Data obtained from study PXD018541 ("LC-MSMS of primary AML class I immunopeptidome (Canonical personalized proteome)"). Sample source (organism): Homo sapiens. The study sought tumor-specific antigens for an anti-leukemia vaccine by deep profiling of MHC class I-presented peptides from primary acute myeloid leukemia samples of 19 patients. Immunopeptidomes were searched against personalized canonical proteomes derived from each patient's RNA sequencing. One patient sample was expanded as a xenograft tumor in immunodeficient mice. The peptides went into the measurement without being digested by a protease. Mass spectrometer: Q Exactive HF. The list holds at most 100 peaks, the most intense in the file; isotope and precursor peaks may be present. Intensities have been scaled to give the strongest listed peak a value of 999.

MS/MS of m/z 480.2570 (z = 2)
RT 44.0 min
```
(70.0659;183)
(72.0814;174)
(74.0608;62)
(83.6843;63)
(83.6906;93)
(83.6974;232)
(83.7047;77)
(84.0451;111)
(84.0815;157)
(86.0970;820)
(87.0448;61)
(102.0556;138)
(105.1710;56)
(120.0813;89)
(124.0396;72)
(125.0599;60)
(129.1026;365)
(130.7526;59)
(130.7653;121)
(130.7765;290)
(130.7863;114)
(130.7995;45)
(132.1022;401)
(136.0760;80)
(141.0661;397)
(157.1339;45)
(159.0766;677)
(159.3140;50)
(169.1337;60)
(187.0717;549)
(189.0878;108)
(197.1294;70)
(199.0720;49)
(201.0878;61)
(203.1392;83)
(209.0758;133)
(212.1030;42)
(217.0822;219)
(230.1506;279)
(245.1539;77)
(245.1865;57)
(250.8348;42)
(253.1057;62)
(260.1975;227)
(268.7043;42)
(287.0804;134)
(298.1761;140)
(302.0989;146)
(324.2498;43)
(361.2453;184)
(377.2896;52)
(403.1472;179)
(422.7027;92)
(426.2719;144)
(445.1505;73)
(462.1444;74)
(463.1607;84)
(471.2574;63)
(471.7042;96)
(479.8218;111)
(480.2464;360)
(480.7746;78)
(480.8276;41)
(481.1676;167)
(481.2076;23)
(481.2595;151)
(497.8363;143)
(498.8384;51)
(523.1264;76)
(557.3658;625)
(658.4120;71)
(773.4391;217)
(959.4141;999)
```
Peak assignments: 132.1022: y1; 260.1975: y2; 361.2453: y3; 557.3658: y5; 658.4120: y6; 773.4391: y7; 187.0717: b2; 302.0989: b3; 403.1472: b4; 159.0766: a2; 169.1337: internal PV-CO; 189.0878: internal DT-CO; 197.1294: internal PV; 199.0720: internal DT-H2O; 217.0822: internal DT; 230.1506: internal TK; 298.1761: internal TPV; 426.2719: internal PVTK; 70.0659: imm. P; 72.0814: imm. V; 74.0608: imm. T; 84.0451: imm. E-H2O; 84.0815: imm. K-NH3; 86.0970: imm. L/I; 102.0556: imm. E
Ranking:
1. GEDTPVTKL: almost certain
Modifications: none
Molecular formula: C41H70N10O16
Calculated monoisotopic mass: 958.4971 Da
Bonds covered: 6 of 8
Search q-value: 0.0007
Protein: DENN domain-containing protein 5A (DENND5A, Q6IQ26)
Location: 180-188
Organism: Homo sapiens
Neutral mass: 958.499 Da